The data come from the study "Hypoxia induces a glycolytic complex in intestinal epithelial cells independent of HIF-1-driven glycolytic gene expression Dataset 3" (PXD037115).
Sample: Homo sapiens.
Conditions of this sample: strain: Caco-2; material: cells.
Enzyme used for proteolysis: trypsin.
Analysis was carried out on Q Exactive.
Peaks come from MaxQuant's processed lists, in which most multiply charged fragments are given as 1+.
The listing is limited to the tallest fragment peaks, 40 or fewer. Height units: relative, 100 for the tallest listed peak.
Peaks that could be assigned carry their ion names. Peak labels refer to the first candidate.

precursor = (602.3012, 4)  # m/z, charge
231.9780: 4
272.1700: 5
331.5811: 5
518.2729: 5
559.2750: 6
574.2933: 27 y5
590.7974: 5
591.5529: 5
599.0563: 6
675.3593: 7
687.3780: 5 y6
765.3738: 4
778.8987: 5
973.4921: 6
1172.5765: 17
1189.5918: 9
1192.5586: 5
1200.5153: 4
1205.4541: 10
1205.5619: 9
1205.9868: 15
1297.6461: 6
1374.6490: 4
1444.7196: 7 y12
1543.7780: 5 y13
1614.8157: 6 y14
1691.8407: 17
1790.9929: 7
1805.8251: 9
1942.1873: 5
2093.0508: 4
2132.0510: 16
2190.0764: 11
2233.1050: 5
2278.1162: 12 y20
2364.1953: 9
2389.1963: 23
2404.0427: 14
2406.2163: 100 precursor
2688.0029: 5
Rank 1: KFDVNTSAVQVLIEHIGNLDR, carrying a calcium ion in place of two protons (+37.947 Da) at an undetermined site
Chance of being right: 40%
Close rivals: another sequence or form, 60%